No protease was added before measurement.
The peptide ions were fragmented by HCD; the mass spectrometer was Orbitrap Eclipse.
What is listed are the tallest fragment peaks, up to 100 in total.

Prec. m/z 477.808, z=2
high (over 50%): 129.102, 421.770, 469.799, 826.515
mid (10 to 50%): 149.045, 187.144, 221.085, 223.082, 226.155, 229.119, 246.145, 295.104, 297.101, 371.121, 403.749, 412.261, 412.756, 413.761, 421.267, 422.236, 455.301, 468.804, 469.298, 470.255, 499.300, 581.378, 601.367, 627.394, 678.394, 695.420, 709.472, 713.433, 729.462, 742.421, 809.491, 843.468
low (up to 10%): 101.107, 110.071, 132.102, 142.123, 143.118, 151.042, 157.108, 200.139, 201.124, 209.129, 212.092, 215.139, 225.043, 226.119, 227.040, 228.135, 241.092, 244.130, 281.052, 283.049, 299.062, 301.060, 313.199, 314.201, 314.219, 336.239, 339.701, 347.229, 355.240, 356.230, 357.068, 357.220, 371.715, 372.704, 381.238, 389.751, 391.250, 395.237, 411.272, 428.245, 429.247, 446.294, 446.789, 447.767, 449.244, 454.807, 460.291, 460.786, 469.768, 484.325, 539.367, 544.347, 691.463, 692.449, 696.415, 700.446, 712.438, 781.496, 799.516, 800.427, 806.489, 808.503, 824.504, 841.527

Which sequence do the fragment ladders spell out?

Precursor at m/z 477.808 and 2+, hence neutral mass 953.601 Da.

In the y series, reading runs from the C-terminus and begins at water plus a proton (19.018):
y1 132.102: +113.084 = L/I
y2 246.145: +114.043 = N
y(n) 544.347: +298.202 = an unassigned stretch
y(n) 601.367: +57.020 = G
y(n) 729.462: +128.095 = K
y(n) 826.515: +97.053 = P
What is left from the last y ion to MH+: 128.09 = K

b series from the N-terminal end, starting value H+ (1.007):
b2 226.155: +225.148 = a gap consistent with K + P
b4 411.272: +185.117 = a gap consistent with G + K
b5 539.367: +128.095 = K
b7 709.472: +170.105 = a gap consistent with A + V, or G + L/I
Last b ion to whole peptide (MH+, less water): 227.13 = a gap consistent with A + R, or L/I + N, or Q + V

Together the steps give KPKGK[170.105 Da]NL, with each open stretch written as its mass. Mass does not tell L from I, so L stands for either.

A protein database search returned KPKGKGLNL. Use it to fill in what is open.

The gap of 170.105 is GL, calculated 170.106.
The whole peptide comes to 953.602 Da, against 953.601 measured.

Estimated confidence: 99%
Assigned peaks:
132.102,y(1)
246.145,y(2)
544.347,y(5)
601.367,y(6)
729.462,y(7)
826.515,y(8)
413.761,y(8)²⁺
226.155,b(2)
411.272,b(4)
539.367,b(5)
709.472,b(7)
355.240,b(7)²⁺
412.261,b(8)²⁺
228.135,y(2)-H2O
229.119,y(2)-NH3
712.438,y(7)-NH3
809.491,y(8)-NH3
209.129,b(2)-NH3
336.239,b(3)-H2O
691.463,b(7)-H2O
692.449,b(7)-NH3
806.489,b(8)-NH3
403.749,b(8)-NH3²⁺
101.107,a(1)
468.804,p-H2O²⁺
469.298,p-NH3²⁺
314.219,internal KGK
356.230,internal GKGL
581.378,internal PKGKGL
469.799,p-NH3²⁺ 13C